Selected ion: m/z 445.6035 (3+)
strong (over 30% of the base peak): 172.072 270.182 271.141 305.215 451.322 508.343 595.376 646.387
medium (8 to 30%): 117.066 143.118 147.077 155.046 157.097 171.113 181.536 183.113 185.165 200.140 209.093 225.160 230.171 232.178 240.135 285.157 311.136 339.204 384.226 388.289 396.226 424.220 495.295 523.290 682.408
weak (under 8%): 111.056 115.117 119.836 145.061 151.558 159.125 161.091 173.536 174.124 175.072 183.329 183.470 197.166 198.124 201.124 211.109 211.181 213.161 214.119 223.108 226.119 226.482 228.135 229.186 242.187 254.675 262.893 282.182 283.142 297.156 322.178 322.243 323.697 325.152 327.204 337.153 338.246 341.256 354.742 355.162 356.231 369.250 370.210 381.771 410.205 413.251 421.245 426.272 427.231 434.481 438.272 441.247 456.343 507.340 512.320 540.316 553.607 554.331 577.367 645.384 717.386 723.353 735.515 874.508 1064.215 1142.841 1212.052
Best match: VGIVGNLSSGK[+304.2071]
Certainty: almost certain
Molecular formula: C52[13C]7H104N14[15N]2O18
Theoretical neutral mass: 1333.7890 Da
Intensity explained: 42%
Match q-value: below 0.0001
Source protein: Arf-GAP with GTPase, ANK repeat and PH domain-containing protein 3 (Agap3, Q8VHH5)
Neutral mass: 1333.789 Da
Order not fixed by the main ion series: V1-G2
Identified fragments: y2 = 508.343, y3 = 595.376, y1 = 451.322, internal VGN = 271.141, b3 = 270.182, cleaved tag = 305.215, b6-NH3 = 523.290, b2 = 157.097, y4 = 682.408, internal IVGN = 384.226, internal GNL = 285.157, y3-H2O = 577.367, a6 = 512.320, b6 = 540.316, a4 = 341.256, a3 = 242.187, internal GIVG = 327.204, y2++ = 254.675, b4 = 369.250, b5 = 426.272

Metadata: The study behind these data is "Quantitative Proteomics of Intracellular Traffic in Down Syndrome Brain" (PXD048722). The sample was prepared from Mus musculus. Recorded for this sample: strain: Ts65Dn x B6C3F1 offspring; material: cerebral cortex synaptic fraction; extract: Triton-insoluble synaptic fraction. Digest: trypsin. Instrument used: Orbitrap Fusion.